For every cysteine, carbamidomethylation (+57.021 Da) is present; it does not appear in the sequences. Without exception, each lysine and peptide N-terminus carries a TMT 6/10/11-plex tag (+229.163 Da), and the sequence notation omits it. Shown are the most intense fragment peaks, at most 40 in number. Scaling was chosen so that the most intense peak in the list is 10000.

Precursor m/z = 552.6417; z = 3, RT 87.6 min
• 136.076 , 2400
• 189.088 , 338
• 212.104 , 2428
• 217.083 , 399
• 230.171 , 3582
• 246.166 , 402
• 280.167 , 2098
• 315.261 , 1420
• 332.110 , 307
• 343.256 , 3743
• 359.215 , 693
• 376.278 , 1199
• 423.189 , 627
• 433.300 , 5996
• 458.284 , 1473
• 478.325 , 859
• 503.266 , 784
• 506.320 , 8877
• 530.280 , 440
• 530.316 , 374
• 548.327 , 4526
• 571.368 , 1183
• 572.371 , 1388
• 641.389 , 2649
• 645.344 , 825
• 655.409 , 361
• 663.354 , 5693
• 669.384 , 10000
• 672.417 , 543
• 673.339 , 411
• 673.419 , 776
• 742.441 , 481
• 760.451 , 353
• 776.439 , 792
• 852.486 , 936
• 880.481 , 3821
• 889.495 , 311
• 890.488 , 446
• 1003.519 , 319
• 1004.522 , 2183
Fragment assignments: imm. Y (136.076), internal PN (212.104), cleaved tag (230.171), a1 (315.261), b1 (343.256), y1 (376.278), y2 (433.300), a2 (478.325), b2 (506.320), y3-H2O (530.316), y3 (548.327), a3 (641.389), y4-H2O (645.344), y4 (663.354), b3 (669.384), y5 (776.439), a5 (852.486), b5 (880.481), y6 (890.488)
Best candidate: IYYPNIDDGK
Certainty: secure, 99%
Theoretical neutral mass: 1654.8972 Da | Precursor error: +3.7 ppm | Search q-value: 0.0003 | Protein match: GerMN domain-containing protein (Dhaf_0896, B8FY72) | Position in protein: 224-233 | Species: Desulfitobacterium hafniense | Observed mass: 1654.903 Da | Residues whose order the peaks leave open: none

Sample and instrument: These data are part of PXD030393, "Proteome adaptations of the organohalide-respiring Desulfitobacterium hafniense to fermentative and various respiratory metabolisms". Taxonomy: Desulfitobacterium hafniense DCB-2. Cell pellets sonicated, SDS-solubilised, FASP digestion with Lys-C/trypsin, TMT10plex labelling, pooled, OFF-Gel fractionation into 12 fractions; nano RP C18 LC on Orbitrap Fusion Lumos, top-speed DDA with HCD. Recorded for this sample: strain: DCB-2; material: cells; extract: OFF-Gel peptide fraction; fraction: 01. Digestion protease: trypsin. Mass spectrometer Orbitrap Fusion Lumos, fragmentation HCD.